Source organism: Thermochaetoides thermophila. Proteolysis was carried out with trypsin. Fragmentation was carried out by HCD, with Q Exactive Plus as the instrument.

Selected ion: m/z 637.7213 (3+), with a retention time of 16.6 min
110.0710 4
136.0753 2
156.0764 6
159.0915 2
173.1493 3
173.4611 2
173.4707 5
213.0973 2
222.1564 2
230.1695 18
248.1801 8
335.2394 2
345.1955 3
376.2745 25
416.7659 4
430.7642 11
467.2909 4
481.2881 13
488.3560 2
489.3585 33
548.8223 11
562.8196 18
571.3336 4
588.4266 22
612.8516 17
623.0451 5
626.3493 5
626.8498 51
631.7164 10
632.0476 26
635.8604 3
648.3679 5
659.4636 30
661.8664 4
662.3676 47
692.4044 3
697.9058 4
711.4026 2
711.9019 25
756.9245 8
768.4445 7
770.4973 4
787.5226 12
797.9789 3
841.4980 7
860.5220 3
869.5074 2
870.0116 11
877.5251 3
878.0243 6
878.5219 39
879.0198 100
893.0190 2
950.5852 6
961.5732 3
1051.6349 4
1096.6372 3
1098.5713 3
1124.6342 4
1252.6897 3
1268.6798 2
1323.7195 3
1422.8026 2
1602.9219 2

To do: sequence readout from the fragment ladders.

Neutral mass 1910.142 Da (precursor m/z 637.7213, 3+).

y-ion series, C-terminus onward, starting at 19.018 (water plus a proton):
y1 376.2745: +357.2567 = K(+229.16)
y2 489.3585: +113.0840 = L/I
y3 588.4266: +99.0681 = V
y4 659.4636: +71.0370 = A
y5 787.5226: +128.0590 = Q
y6 950.5852: +163.0626 = Y
y7 1051.6349: +101.0497 = T
Gap from the last y ion to MH+: 859.51 = a stretch that the mass alone does not identify

b series read N-terminus first; origin at a proton (1.007):
b? 860.5220: +859.5147 = a stretch that the mass alone does not identify
b? 961.5732: +101.0512 = T
b? 1124.6342: +163.0610 = Y
b? 1252.6897: +128.0555 = Q
b? 1323.7195: +71.0298 = A
b? 1422.8026: +99.0831 = V
What is left from the last b ion to MH+ less water: 470.34 = a mass that would fit K(+229.16) + L/I

Reading, N- to C-terminus: <859.5147>TYQAVLK[+229.1629] (unresolved stretches are given as masses). L = Leu or Ile.

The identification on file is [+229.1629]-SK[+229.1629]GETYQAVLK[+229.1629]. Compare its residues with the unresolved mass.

859.5147: [+229.1629]-SK[+229.1629]GE, 859.517 by calculation
Peptide mass: 1910.145 Da (calculated).

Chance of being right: 0.99
Identified fragments: 136.0753 = immonium Y; 230.1695 = tag ion; 376.2745 = y1; 430.7642 = b4^2; 481.2881 = b5^2; 489.3585 = y2; 562.8196 = b6^2; 588.4266 = y3; 626.8498 = b7^2; 631.7164 = precursor-18^3; 632.0476 = precursor-17^3; 659.4636 = y4; 662.3676 = b8^2; 711.9019 = b9^2; 768.4445 = b10^2; 770.4973 = y5-17; 787.5226 = y5; 797.9789 = y10^2; 860.5220 = b4; 950.5852 = y6; 961.5732 = b5; 1051.6349 = y7; 1096.6372 = a6; 1124.6342 = b6; 1252.6897 = b7; 1323.7195 = b8; 1422.8026 = b9